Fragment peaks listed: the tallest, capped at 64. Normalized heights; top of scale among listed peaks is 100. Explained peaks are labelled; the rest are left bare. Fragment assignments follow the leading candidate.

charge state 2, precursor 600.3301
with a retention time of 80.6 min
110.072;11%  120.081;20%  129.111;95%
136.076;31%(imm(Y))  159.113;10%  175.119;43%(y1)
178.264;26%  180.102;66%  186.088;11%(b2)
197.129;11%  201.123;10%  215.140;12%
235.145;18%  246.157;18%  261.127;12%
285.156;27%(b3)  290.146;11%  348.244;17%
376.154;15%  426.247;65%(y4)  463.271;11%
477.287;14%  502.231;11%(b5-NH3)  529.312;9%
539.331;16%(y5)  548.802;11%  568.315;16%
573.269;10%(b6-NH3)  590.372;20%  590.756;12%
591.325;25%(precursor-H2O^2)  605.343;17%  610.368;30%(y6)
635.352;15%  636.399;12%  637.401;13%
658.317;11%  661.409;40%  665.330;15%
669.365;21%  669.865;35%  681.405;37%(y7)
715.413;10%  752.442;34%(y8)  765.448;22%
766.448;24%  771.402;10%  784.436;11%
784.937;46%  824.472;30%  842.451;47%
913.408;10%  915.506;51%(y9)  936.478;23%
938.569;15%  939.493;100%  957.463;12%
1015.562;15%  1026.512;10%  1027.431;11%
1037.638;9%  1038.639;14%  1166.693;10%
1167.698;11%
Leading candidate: QGVYAAALPPGR, probability 0.99
PTMs: none
Chemical formula: C54H86N16O15
Theoretical neutral mass: 1198.6459 Da
Backbone bonds with an ion: 8 of 11
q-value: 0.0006
Source protein: Hypothetical conserved protein (RHE_CH02553, Q2K759)
Precursor neutral mass: 1198.646 Da
Stretches of unproven order: Q1-G2, P9-G11

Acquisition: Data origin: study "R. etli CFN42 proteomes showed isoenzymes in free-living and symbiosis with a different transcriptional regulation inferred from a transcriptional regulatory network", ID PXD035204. The sample is from Rhizobium etli CFN 42. Sample conditions: strain: CFN42; material: free-living cells; setting: free-living culture; time: 6 h growth; medium: minimal medium with ammonium chloride and succinate. enzyme=trypsin. Which instrument and fragmentation? LTQ and HCD.